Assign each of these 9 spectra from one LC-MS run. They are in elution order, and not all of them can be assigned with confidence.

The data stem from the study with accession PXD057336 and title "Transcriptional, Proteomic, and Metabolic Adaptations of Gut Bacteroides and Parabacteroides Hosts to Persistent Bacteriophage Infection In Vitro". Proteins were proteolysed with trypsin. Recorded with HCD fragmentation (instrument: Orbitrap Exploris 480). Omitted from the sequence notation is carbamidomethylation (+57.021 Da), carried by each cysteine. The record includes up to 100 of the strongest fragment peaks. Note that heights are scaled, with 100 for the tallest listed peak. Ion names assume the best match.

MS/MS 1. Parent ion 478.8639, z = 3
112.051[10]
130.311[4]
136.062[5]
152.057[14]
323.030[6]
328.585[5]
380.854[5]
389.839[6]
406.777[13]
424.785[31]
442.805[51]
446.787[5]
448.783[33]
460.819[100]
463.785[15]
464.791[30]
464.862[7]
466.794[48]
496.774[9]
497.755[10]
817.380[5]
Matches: {"(ac)-MEHPENSEEYK": 0.35}

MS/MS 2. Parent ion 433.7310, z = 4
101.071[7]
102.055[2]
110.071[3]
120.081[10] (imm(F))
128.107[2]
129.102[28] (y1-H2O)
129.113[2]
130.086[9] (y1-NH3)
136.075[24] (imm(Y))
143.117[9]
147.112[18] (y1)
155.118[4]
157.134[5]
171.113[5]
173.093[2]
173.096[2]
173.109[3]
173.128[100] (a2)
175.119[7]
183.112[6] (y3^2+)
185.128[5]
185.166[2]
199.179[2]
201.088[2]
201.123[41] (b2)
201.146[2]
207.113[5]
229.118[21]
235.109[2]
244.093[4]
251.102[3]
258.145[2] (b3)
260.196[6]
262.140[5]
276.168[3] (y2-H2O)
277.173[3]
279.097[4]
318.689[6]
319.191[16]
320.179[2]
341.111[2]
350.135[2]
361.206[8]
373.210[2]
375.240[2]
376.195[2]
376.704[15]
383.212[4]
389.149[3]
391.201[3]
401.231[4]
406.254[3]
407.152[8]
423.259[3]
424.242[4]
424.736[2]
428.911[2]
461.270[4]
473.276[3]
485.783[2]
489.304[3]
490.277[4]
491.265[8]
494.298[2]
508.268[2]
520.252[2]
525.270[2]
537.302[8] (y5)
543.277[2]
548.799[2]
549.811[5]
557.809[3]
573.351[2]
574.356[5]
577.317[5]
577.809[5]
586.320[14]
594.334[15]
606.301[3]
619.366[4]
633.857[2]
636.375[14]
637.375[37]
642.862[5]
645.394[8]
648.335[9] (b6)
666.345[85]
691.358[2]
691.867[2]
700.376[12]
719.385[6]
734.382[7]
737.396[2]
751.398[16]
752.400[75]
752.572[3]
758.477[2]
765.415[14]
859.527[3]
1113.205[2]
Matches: {"TVGNYIYDIVGTAAFK": 0.65}
Probably mixed in: IAEQTLALGKEK, 3+, precursor 434.25. Ions: 185.128 -> b2, 461.270 -> y4, 543.277 -> b5, 574.356 -> y5, 645.394 -> y6, 758.477 -> y7, 859.527 -> y8

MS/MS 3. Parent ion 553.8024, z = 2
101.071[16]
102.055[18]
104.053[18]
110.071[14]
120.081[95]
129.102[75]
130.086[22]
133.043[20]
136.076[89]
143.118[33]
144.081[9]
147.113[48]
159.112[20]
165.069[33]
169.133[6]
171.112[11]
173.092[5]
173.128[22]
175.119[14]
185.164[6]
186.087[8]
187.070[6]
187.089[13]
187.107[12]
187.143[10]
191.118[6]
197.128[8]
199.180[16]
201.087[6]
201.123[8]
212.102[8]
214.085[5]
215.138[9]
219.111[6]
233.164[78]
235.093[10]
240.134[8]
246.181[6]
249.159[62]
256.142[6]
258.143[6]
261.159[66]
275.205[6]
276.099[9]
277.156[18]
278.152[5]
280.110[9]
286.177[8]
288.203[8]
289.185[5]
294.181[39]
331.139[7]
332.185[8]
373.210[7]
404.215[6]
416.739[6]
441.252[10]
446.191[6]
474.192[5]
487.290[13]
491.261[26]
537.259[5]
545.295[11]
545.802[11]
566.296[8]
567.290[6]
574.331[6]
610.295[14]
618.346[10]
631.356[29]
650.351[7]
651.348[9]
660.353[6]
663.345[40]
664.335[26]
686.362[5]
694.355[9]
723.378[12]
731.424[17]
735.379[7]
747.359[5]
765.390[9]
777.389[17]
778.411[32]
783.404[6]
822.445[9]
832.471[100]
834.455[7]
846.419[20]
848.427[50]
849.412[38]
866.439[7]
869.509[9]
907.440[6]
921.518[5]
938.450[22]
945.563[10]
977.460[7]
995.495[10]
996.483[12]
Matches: unknown

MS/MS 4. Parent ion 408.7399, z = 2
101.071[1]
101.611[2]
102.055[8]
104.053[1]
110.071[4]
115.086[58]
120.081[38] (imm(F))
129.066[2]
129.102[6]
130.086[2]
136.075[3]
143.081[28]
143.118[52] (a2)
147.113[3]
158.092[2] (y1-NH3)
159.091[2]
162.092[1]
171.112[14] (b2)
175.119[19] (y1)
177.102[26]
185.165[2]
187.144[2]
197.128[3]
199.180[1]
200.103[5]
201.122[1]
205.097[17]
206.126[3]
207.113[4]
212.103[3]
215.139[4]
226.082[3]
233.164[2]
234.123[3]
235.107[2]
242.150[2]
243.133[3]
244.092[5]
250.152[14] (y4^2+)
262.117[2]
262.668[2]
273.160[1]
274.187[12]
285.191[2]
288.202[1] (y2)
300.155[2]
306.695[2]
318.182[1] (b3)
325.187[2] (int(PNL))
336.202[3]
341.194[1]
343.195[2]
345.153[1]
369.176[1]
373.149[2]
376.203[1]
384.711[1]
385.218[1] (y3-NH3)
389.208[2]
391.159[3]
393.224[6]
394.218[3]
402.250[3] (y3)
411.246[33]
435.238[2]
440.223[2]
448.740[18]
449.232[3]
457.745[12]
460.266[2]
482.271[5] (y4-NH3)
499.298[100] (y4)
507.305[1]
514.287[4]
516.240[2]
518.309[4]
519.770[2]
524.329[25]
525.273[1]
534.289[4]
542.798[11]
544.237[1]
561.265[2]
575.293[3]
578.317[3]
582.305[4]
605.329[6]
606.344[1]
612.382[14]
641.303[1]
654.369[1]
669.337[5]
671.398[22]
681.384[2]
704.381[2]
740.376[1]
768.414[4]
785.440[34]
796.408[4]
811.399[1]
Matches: {"VAFPNLR": 0.55}
Probably mixed in: AAGIENFIHVR, 3+, precursor 409.56. Ions: 143.081 -> b2, 200.103 -> b3, 274.187 -> y2, 411.246 -> y3, 524.329 -> y4, 671.398 -> y5, 785.440 -> y6

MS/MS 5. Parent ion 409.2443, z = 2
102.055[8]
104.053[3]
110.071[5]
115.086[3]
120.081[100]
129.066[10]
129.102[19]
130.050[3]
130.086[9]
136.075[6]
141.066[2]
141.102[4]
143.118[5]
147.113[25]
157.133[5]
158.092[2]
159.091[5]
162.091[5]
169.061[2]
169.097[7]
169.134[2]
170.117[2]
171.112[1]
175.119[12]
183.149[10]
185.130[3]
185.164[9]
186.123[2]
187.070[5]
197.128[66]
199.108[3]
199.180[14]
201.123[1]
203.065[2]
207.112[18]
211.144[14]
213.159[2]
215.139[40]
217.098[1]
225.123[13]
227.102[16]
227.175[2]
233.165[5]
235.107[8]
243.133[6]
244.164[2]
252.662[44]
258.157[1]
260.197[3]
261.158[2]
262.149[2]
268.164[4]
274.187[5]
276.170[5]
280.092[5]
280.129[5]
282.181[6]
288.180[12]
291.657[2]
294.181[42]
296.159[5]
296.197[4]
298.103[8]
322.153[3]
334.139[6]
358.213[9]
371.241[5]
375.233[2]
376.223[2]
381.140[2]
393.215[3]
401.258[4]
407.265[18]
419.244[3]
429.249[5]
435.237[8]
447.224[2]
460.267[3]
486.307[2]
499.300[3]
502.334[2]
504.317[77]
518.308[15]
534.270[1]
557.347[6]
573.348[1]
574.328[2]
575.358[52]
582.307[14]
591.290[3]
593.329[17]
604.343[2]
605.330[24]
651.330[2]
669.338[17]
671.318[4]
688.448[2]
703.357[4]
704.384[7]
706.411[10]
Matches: unknown

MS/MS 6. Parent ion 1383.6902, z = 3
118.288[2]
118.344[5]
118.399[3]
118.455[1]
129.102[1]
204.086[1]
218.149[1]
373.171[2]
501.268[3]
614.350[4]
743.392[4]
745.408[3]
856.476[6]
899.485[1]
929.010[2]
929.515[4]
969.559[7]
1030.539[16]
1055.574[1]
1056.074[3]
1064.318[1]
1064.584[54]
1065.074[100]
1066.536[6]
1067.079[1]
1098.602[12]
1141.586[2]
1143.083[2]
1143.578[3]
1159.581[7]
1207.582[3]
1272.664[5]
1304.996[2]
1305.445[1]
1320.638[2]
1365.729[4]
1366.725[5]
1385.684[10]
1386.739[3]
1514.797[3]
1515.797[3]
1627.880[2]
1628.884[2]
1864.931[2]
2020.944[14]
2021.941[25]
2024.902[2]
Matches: no confident match

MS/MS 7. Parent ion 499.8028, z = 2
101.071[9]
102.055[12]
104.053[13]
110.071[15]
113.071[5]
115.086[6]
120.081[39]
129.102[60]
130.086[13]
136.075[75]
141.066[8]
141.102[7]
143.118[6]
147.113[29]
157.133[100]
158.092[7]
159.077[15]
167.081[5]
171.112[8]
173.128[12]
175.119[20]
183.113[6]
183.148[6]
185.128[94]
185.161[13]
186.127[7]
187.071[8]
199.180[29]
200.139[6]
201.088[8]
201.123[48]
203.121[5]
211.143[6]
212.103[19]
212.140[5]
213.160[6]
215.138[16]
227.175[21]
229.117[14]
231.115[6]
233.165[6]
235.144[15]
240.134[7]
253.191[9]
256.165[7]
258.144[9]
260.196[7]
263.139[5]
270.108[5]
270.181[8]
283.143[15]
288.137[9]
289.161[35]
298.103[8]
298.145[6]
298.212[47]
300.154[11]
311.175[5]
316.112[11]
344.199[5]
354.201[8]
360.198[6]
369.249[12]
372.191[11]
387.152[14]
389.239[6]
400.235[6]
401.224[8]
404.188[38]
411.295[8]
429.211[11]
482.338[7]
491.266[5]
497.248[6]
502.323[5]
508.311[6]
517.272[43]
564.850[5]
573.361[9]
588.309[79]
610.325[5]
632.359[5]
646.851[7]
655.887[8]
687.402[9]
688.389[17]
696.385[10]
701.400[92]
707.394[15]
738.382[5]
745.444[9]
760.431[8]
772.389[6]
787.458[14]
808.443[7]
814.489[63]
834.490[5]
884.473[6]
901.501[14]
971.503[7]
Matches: none found

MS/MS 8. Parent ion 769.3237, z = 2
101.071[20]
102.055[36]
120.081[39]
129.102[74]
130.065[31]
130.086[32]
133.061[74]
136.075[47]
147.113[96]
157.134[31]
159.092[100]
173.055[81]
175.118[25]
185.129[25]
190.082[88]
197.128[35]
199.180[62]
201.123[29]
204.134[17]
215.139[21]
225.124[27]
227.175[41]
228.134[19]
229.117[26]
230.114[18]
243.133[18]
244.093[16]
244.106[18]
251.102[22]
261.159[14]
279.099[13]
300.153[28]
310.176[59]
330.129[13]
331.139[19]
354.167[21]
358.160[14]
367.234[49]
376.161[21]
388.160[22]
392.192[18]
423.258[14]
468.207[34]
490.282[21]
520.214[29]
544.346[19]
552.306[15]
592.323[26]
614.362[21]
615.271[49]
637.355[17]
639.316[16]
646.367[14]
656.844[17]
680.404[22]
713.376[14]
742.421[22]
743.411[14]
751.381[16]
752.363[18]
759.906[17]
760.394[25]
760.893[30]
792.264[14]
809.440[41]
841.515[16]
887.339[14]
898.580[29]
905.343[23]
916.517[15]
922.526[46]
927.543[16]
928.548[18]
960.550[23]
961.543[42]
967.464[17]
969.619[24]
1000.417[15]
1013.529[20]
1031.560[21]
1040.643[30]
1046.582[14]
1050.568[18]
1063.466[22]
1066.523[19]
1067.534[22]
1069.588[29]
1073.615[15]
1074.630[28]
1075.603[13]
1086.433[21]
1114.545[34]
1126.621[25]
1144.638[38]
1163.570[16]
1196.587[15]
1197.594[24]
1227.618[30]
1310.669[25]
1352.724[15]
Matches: unidentified

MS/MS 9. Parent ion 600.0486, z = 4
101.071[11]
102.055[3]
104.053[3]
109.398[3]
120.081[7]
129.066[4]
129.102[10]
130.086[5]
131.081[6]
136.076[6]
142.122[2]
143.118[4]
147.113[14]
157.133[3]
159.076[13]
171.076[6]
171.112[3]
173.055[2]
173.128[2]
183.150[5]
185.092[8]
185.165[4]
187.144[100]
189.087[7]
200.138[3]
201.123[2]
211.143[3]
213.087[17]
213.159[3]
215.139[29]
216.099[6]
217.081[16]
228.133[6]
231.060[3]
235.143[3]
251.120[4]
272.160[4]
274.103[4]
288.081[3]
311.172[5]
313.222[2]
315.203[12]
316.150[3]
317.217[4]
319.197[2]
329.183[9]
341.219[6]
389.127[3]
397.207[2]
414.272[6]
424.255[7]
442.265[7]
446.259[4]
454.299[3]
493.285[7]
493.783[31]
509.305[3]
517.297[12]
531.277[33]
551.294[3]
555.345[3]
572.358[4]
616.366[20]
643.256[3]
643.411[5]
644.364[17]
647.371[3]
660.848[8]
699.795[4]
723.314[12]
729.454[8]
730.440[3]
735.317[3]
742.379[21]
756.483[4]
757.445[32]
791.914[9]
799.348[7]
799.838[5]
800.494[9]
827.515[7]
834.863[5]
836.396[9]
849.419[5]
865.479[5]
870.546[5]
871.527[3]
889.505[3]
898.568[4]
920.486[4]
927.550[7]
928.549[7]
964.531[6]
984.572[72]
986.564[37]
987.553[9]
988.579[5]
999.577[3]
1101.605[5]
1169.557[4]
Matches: unidentified
Some peaks fit a peptide that may have been co-isolated: TIGGIIIPDTAK, 2+, precursor 599.86. Ions: 147.113 -> y1, 215.139 -> b2, 272.160 -> b3, 319.197 -> y3, 329.183 -> b4, 442.265 -> b5, 531.277 -> y5, 644.364 -> y6, 757.445 -> y7, 927.550 -> y9, 984.572 -> y10